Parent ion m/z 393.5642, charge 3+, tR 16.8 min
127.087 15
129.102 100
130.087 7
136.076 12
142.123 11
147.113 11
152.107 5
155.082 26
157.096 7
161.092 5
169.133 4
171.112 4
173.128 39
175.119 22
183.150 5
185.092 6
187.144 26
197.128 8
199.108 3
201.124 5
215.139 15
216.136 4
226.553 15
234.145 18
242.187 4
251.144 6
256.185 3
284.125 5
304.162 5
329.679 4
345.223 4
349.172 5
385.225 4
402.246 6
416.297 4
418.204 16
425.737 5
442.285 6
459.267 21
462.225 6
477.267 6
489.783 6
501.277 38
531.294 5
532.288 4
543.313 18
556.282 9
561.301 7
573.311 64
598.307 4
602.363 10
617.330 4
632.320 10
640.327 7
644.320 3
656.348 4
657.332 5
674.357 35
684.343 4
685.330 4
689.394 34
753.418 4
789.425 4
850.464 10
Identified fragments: y1-H2O 129.102, y1-NH3 130.087, immonium Y 136.076, y1 147.113, a2 173.128, b2 201.124, y2-H2O 216.136, y2 234.145, y3 349.172, y7++ 425.737, y4 477.267, y8++ 489.783, y5 640.327, y6 753.418, y7 850.464
Top hit: SIKPIYKDSK
Confidence: secure, 99%
Elemental formula: C54H91N13O16
Bond coverage: 8 of 9
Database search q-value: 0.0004
Protein: Glutamine amidotransferase (Ferpe_0581, H9UB19)
Location: 53-62
Species: Fervidobacterium pennivorans
Measured neutral mass: 1177.671 Da

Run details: Organism of origin: Fervidobacterium pennivorans DSM 9078. Digested with trypsin. What were the spectra measured on? Orbitrap Exploris 480.